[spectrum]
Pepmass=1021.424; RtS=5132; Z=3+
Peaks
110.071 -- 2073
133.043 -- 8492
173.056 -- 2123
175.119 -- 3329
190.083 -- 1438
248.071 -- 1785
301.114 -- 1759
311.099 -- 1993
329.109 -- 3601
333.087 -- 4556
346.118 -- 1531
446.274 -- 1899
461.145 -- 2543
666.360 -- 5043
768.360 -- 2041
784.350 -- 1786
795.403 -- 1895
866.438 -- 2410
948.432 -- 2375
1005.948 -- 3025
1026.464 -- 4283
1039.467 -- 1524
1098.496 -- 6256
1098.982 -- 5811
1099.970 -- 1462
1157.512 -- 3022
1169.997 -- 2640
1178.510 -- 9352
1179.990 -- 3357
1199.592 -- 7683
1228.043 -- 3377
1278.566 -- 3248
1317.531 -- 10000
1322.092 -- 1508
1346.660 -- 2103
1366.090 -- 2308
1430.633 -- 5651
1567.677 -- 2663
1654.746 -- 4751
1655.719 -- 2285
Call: GN[Deamidated]C[Carbamidomethyl]SSTVC[Carbamidomethyl]GQDLQSHLC[Carbamidomethyl]MC[Carbamidomethyl]AEGYALSR (0.95)
Share of listed intensity explained: 74%
Backbone bonds with an ion: 20 of 26
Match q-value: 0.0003
Organism: Homo sapiens
Labelled peaks: 175.119 is y1 +R | 446.274 is y4 +ALS | 666.360 is y6 +GY | 795.403 is y7 +E | 866.438 is y8 +A | 1026.464 is y9 +C[Carbamidomethyl] | 1157.512 is y10 +M | 1317.531 is y11 +C[Carbamidomethyl] | 1430.633 is y12 +L | 1567.677 is y13 +H | 784.350 is y13^2 | 1654.746 is y14 +S | 948.432 is y16^2 +LQ | 1005.948 is y17^2 +D | 1098.496 is y19^2 +GQ | 1178.510 is y20^2 +C[Carbamidomethyl] | 1228.043 is y21^2 +V | 1278.566 is y22^2 +T | 1322.092 is y23^2 +S | 173.056 is b2 +GN[Deamidated] | 333.087 is b3 +C[Carbamidomethyl] | 1169.997 is y20-17^2 | 248.071 is internal C[Carbamidomethyl]S | 301.114 is internal GQD | 346.118 is internal C[Carbamidomethyl]GQ | 461.145 is internal C[Carbamidomethyl]GQD | 110.071 is H immonium | 133.043 is C(cam) immonium

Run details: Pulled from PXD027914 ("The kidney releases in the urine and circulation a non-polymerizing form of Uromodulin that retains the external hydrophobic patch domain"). Sample organism: Homo sapiens. Sample conditions: material: urine; method: Orbitrap Exploris 480, FAIMS 3 compensation voltages, 180 min gradient. Digestion protease: trypsin. Ion dissociation was performed by HCD.